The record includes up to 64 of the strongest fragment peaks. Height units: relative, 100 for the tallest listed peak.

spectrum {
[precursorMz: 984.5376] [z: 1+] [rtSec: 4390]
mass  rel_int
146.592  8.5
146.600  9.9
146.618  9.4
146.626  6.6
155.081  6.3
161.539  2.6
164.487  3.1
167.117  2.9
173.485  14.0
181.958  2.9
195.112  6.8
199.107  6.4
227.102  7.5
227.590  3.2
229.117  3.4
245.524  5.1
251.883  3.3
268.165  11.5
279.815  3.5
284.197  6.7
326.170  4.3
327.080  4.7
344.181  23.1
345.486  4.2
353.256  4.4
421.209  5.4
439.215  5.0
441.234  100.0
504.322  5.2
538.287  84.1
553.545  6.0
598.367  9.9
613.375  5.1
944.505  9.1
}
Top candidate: GIIYPPPEV [98%]
Modifications: none
Formula: C48H73N9O13
Calculated mass: 983.5328 Da
Precursor mass error: -2.5 ppm
Intensity explained: 64%
Bonds covered: 4 of 8
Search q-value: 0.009
Taxon: Homo sapiens
Measured neutral mass: 983.530 Da
Residues the ladder does not order: G1-I3, P7-V9
Peak labels: int. PP-CO (167.117) | int. PP (195.112) | int. PE-CO (199.107) | int. PE (227.102) | y2-H2O (229.117) | b3 (284.197) | y3-H2O (326.170) | y3 (344.181) | int. PPPE (421.209) | y4 (441.234) | y5 (538.287)

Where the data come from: Sampled organism(s): Homo sapiens. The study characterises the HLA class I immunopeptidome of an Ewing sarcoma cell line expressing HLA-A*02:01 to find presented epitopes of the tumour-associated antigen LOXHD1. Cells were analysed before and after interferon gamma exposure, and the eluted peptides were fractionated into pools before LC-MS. The samples were not digested with a protease. Recorded on Orbitrap Fusion.